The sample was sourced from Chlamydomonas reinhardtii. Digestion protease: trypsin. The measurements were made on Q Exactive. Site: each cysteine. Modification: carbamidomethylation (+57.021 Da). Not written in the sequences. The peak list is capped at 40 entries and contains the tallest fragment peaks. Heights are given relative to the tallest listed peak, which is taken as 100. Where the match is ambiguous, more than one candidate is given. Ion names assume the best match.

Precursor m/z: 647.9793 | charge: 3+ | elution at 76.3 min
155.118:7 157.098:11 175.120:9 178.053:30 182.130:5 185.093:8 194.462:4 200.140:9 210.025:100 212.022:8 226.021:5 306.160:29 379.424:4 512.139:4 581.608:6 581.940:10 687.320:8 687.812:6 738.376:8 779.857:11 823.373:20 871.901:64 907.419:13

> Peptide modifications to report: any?
No modifications to list.

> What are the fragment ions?
175.120 = y1 +R, 306.160 = y2 +M, 738.376 = y5 +RFE, 687.320 = y11^2, 779.857 = y13^2 +GQ, 823.373 = y14^2 +S, 871.901 = y15^2 +P, 907.419 = y16^2 +A, 200.140 = b2 +KA, 182.130 = b2-18, 157.098 = internal PS-28, 185.093 = internal PS

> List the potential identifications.
1. KAPSGQGTNTFDRFEMR 0.99

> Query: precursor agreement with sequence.
That is an error of -0.1 ppm, since the calculated m/z is 647.9794.

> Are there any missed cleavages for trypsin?
2, after K1 and R13.

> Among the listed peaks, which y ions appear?
y1, y2, y5, y11, y13, y14, y15 and y16.